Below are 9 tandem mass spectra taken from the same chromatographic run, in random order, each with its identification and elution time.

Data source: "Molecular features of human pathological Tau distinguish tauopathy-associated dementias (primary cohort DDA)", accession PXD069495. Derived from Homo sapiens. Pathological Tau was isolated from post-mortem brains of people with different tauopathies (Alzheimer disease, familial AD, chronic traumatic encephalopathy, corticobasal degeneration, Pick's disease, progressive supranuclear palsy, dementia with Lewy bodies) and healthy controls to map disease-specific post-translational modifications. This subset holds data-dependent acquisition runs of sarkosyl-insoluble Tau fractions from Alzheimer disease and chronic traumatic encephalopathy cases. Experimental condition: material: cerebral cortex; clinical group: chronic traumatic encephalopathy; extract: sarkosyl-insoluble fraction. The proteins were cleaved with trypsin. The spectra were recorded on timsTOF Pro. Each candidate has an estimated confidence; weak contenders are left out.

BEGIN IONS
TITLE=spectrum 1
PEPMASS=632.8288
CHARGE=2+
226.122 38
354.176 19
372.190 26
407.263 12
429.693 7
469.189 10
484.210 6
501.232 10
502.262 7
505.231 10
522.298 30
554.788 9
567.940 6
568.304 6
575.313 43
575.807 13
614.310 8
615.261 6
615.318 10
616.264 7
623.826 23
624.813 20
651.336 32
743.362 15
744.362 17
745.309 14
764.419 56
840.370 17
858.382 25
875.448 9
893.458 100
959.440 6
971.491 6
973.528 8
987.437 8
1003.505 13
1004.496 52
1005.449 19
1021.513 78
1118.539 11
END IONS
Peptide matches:
1) DKQELEDFIK: confident, 99%
What each peak is:
407.263	y3
522.298	y4
651.336	y5
764.419	y6
893.458	y7
1021.513	y8
575.313	y9^2
372.190	b3
501.232	b4
614.310	b5
743.362	b6
858.382	b7
429.693	b7^2
1005.449	b8
1118.539	b9
875.448	y7-18
1003.505	y8-18
1004.496	y8-17
502.262	y8-18^2
226.122	b2-18
354.176	b3-18
484.210	b4-17
840.370	b7-18
987.437	b8-18
623.826	parent-18^2
505.231	internal LEDF
Eluted at 47.2 min

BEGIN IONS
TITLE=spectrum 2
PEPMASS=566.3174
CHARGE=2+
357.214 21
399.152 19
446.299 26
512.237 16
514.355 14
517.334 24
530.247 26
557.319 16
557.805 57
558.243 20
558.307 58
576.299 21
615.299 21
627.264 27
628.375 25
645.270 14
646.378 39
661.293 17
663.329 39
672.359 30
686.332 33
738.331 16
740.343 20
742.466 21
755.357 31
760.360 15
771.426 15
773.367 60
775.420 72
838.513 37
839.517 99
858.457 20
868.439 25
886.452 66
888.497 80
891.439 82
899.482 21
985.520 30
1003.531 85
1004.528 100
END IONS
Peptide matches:
1) KDIEEASLVK: confident, 99%
What each peak is:
446.299	y4
517.334	y5
646.378	y6
775.420	y7
888.497	y8
1003.531	y9
357.214	b3
615.299	b5
686.332	b6
773.367	b7
886.452	b8
985.520	b9
755.357	b7-18
868.439	b8-18
858.457	a8
557.805	parent-17^2
558.307	parent-17^2 13C
1004.528	y9 13C
Eluted at 23.6 min

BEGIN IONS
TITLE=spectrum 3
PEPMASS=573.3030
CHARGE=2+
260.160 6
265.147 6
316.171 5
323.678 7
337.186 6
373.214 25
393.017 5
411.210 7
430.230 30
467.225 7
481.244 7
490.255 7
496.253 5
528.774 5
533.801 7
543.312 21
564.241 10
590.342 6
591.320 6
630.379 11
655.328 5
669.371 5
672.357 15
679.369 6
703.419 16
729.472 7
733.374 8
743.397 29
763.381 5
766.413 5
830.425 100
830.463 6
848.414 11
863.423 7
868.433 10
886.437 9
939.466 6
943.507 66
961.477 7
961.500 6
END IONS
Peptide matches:
1) AMLSAELGPEK: confident, 99%
What each peak is:
373.214	y3
430.230	y4
543.312	y5
672.357	y6
743.397	y7
830.425	y8
943.507	y9
316.171	b3
655.328	y6-17
528.774	y10-18^2
Eluted at 42.3 min

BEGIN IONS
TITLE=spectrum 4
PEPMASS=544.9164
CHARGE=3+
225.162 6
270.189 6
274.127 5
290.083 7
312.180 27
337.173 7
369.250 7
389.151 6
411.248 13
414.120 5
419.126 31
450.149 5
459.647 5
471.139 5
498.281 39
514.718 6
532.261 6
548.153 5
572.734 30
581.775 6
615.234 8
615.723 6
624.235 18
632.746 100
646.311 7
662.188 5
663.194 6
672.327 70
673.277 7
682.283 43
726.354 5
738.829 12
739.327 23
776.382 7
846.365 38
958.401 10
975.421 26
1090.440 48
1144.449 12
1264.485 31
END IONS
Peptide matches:
1) GVLVC(+71.04)DEC(+71.04)C(+71.04)SVHR: confident, 99%
What each peak is:
312.180	y2
411.248	y3
498.281	y4
672.327	y5
846.365	y6
975.421	y7
1090.440	y8
1264.485	y9
632.746	y9^2
682.283	y10^2
738.829	y11^2
369.250	b4
958.401	y7-17
624.235	y9-17^2
673.277	y10-18^2
290.083	internal C(+71.04)D
389.151	internal VC(+71.04)D
419.126	internal C(+71.04)DE
Eluted at 30.6 min

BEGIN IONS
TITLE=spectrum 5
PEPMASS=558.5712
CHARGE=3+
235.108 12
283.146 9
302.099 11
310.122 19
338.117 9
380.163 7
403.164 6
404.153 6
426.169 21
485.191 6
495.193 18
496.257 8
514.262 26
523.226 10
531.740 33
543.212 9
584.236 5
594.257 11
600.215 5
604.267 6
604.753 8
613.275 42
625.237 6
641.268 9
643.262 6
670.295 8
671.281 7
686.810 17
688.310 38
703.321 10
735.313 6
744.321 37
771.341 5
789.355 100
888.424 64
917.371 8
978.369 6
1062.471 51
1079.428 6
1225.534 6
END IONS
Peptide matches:
1) GEDFYC(+71.04)VTC(+71.04)HETK: confident, 99%
What each peak is:
514.262	y4
688.310	y5
789.355	y6
888.424	y7
1062.471	y8
531.740	y8^2
1225.534	y9
613.275	y9^2
686.810	y10^2
744.321	y11^2
302.099	b3
496.257	y4-18
670.295	y5-18
671.281	y5-17
771.341	y6-18
523.226	y8-17^2
604.267	y9-18^2
604.753	y9-17^2
735.313	y11-18^2
310.122	internal YC(+71.04)-28
338.117	internal YC(+71.04)
426.169	internal DFY
600.215	internal DFYC(+71.04)
Eluted at 33.4 min

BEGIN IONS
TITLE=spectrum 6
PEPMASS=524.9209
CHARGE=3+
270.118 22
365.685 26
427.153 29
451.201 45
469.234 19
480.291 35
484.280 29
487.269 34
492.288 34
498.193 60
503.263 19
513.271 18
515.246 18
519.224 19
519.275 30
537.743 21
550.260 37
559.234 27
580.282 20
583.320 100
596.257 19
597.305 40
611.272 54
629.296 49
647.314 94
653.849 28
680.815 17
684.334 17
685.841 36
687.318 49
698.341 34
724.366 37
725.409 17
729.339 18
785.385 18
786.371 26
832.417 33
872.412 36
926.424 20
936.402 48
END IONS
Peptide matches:
1) DSLLAHSSDPVEM(+15.99)R: confident, 99%
What each peak is:
451.201	y3
550.260	y4
647.314	y5
936.402	y8
629.296	y11^2
685.841	y12^2
724.366	b7
926.424	b9
583.320	y5-64
698.341	y6-64
872.412	y8-64
427.153	internal HSSD
Eluted at 37.1 min

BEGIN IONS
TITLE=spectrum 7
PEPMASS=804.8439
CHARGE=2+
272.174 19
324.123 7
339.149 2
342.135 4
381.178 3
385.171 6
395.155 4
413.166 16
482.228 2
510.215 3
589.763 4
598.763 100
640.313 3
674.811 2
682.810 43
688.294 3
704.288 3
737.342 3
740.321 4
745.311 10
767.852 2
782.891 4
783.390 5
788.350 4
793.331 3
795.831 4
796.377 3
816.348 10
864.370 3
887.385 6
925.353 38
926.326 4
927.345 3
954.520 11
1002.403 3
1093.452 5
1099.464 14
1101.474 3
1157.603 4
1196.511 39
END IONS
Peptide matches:
1) EDPAPPDAAGGEDDPR: confident, 99%
What each peak is:
272.174	y2
688.294	y6
745.311	y7
816.348	y8
887.385	y9
1002.403	y10
1099.464	y11
1196.511	y12
598.763	y12^2
682.810	y14^2
740.321	y15^2
342.135	b3
413.166	b4
510.215	b5
793.331	b8
864.370	b9
589.763	y12-18^2
324.123	b3-18
395.155	b4-18
704.288	b7-18
385.171	a4
482.228	a5
795.831	parent-18^2
381.178	internal DPAP
Eluted at 26.9 min

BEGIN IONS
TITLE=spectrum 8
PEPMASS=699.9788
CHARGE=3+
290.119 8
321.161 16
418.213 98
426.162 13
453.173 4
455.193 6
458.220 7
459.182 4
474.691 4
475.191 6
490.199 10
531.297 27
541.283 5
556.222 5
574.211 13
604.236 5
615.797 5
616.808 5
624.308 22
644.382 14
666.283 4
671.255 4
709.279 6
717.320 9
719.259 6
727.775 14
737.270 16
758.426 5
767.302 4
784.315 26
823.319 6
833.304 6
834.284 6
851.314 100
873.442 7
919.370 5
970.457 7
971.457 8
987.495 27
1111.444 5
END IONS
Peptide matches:
1) C(+71.04)HFDYNPYNDNLIPC(+71.04)K: confident, 99%
What each peak is:
321.161	y2
418.213	y3
531.297	y4
644.382	y5
758.426	y6
873.442	y7
987.495	y8
624.308	y10^2
459.182	b3
574.211	b4
737.270	b5
851.314	b6
426.162	b6^2
474.691	b7^2
1111.444	b8
556.222	b8^2
727.775	b11^2
784.315	b12^2
970.457	y8-17
615.797	y10-17^2
719.259	b5-18
833.304	b6-18
834.284	b6-17
604.236	b9-18^2
709.279	a5
823.319	a6
717.320	internal PYNDNL
971.457	y8-17 13C
Eluted at 60.0 min

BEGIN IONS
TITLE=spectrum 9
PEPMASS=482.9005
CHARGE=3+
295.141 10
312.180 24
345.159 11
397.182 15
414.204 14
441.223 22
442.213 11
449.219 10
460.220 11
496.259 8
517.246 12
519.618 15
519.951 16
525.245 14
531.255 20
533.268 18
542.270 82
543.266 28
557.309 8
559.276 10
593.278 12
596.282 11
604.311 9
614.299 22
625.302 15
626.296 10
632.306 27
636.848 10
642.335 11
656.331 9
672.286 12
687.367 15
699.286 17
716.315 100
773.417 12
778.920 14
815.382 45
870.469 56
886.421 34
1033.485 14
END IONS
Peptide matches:
1) TPNTFAVC(+71.04)TEHR: confident, 99%
What each peak is:
312.180	y2
441.223	y3
542.270	y4
716.315	y5
815.382	y6
886.421	y7
1033.485	y8
517.246	y8^2
449.219	y11^3
414.204	b4
632.306	b6
525.245	y4-17
699.286	y5-17
295.141	b3-18
543.266	b5-18
614.299	b6-18
604.311	a6
345.159	internal AVC(+71.04)
460.220	internal PNTF
531.255	internal PNTFA
Eluted at 25.2 min